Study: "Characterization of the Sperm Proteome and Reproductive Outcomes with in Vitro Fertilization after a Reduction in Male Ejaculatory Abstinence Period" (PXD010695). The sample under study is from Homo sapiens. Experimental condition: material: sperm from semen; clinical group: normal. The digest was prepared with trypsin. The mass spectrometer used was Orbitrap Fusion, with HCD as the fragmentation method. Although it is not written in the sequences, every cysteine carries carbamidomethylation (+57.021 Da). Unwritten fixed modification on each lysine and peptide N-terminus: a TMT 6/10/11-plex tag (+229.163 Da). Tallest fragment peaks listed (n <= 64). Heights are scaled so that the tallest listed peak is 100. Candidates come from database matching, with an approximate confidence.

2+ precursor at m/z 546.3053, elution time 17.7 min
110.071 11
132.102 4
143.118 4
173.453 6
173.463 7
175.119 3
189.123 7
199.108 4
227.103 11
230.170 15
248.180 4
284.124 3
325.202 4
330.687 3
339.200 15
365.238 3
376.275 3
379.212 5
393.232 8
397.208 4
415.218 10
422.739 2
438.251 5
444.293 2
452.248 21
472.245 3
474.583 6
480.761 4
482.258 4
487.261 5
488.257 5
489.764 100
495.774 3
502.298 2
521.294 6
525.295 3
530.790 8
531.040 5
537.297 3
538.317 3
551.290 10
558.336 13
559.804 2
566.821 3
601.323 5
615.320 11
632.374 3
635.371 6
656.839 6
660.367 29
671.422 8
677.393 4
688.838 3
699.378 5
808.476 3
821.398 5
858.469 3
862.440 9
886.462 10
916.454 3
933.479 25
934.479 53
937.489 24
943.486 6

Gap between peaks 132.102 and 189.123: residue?
The observed gap, 57.021, agrees with the residue mass of glycine (G), 57.021.

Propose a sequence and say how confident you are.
{"YQRPEGL": "98%"}

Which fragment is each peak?
660.367	b3-17
452.248	b5(2+)
230.170	cleaved tag
886.462	b5-17
415.218	y4
393.232	b1
189.123	y2
521.294	b2
943.486	b6-17
699.378	y6
379.212	b4-17(2+)
677.393	b3
397.208	y4-18
480.761	b6(2+)
132.102	y1
537.297	precursor-18(2+)
284.124	int(PEG)
472.245	b6-17(2+)
365.238	a1

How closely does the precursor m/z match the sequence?
Using the theoretical m/z of 546.3060, one obtains an error of -1.2 ppm.

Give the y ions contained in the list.
y1, y2, y4 and y6.

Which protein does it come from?
Probable cytosolic iron-sulfur protein assembly protein CIAO1 (CIAO1, O76071), residues 333 to 339.